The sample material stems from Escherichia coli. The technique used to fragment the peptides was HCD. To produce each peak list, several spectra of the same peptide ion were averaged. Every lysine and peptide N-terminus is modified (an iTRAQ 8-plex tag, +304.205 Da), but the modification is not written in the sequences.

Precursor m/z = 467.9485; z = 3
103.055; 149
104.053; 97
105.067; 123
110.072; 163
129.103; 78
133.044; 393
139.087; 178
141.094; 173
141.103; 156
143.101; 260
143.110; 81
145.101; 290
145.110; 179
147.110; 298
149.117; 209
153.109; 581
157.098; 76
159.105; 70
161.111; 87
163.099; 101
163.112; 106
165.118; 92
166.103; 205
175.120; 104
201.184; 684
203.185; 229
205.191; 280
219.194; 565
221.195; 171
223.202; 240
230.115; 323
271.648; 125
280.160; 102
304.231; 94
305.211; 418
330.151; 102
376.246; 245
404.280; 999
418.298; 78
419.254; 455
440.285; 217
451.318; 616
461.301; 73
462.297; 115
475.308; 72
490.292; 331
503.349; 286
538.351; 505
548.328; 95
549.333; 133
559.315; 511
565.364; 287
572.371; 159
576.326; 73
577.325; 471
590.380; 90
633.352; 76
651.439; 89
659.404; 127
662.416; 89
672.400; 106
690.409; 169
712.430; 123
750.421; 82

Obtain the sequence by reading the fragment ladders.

Precursor (3+) at m/z 467.9485: neutral mass 1400.824 Da.

y series | from C-terminus | start H2O + H+ (19.018):
y1 451.318: +432.300 = K(+304.21)
y2 565.364: +114.046 = N
y3 712.430: +147.066 = F
From the final y ion to the whole peptide (MH+): 689.40 = a gap of unknown composition

In the b series, reading runs from the N-terminus and begins at a proton (1.007):
b1 419.254: +418.247 = N with the terminal +304.21
b2 490.292: +71.038 = A
b3 577.325: +87.033 = S
b4 690.409: +113.084 = L/I
Remainder from the last b ion to MH+ minus water: 693.41 = a gap of unknown composition

NASLFNK matches; calculated mass 1400.824 Da. The mass differences alone cannot distinguish L from I.

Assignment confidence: 99%
Fragment assignments: y(1) (451.32), b(3)-H2O (559.32), b(3) (577.33), b(1) (419.25), cleaved tag (305.21), b(2) (490.29), y(2) (565.36), b(4) (690.41), a(3) (549.33), y(3) (712.43), a(2) (462.30), b(4)-H2O (672.40), a(4) (662.42)